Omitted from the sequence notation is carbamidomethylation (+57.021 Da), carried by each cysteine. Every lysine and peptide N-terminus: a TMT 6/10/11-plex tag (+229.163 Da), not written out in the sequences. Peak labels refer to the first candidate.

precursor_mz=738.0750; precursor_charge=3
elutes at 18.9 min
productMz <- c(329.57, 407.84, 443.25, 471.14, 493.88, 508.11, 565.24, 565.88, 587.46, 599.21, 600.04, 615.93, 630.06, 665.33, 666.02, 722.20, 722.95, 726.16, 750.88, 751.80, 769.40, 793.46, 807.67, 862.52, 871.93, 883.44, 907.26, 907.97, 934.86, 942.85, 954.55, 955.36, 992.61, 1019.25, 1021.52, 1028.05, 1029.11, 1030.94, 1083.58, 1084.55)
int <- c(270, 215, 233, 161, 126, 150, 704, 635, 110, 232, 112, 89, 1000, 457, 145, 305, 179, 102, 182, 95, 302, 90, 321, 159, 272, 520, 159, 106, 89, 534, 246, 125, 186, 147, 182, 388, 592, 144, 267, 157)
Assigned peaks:
- y5, 471.14
- y6 +Q, 599.21
- y8 +GL, 769.40
- y9 +N, 883.44
- y10 +A, 954.55
- y11 +E, 1083.58
- b1 +K, 587.46
- b3^2 +VQ, 407.84
- b4^2 +A, 443.25
- b5^2 +E, 508.11
- b6^2 +D, 565.24
- b7^2 +E, 630.06
- b8^2 +A, 665.33
- b9^2 +N, 722.20
- b10^2 +G, 750.88
- b11^2 +L, 807.67
- b12^2 +Q, 871.93
- b13^2 +A, 907.26
- b14^2 +A, 942.85
- b12-H2O^2, 862.52
- y10 13C, 955.36
- y11 13C, 1084.55
Interpretation: KVQAEDEANGLQAAPGR
Confidence: almost certain
PTMs: only the fixed ones
Chemical formula: C88[13C]8H160N26[15N]2O31
Intensity explained: 65%
Bonds covered: 13 of 16
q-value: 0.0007
Observed mass: 2211.203 Da
Order taken from the database: V2-Q3, P15-R17

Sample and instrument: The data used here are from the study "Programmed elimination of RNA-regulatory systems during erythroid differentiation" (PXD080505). Species in the dataset: Homo sapiens and Mus musculus. Experimental condition: material: sorted blood reticulocytes; method: TMT multiplexed, SPS-MS3 with FAIMS; fraction: BPRP fraction 02. Proteins were cut into peptides with trypsin. The method of fragmentation was CID. Fragment tolerance: 0.5 m/z.